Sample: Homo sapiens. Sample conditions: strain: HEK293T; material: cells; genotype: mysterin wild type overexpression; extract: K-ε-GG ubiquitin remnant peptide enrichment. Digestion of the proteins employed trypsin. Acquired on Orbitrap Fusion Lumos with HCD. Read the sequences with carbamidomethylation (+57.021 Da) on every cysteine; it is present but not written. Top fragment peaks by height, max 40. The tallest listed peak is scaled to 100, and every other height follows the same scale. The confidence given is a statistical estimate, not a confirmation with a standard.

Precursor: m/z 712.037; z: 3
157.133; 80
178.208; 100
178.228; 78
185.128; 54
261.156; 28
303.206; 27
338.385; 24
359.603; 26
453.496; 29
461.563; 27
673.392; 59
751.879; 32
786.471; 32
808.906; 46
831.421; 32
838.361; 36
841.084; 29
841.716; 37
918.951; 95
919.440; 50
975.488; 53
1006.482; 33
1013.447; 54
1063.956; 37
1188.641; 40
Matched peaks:
- 303.206: y3 +GVK
- 673.392: y6 +ELQ
- 786.471: y7 +L
- 1188.641: y9 +CK(gg)
- 808.906: y13++
- 918.951: y15++ +GY
- 975.488: y16++ +L
- 185.128: b2 +AL
- 157.133: a2
Best hit: ALLGYADNQCK(gg)LELQGVK
P(correct): 90%
Close rivals: none
Chemical formula: C92H152N26O30S
Share of listed intensity explained: 43%
Backbone bonds with an ion: 7 of 17
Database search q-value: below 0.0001
Protein: Glyoxalase domain-containing protein 4 (GLOD4, Q9HC38)
Taxon: Homo sapiens
Measured neutral mass: 2133.089 Da
Order not shown by the fragments: A1-L2, G4-Y5, A6-Q9, C10-K11, E13-Q15, G16-K18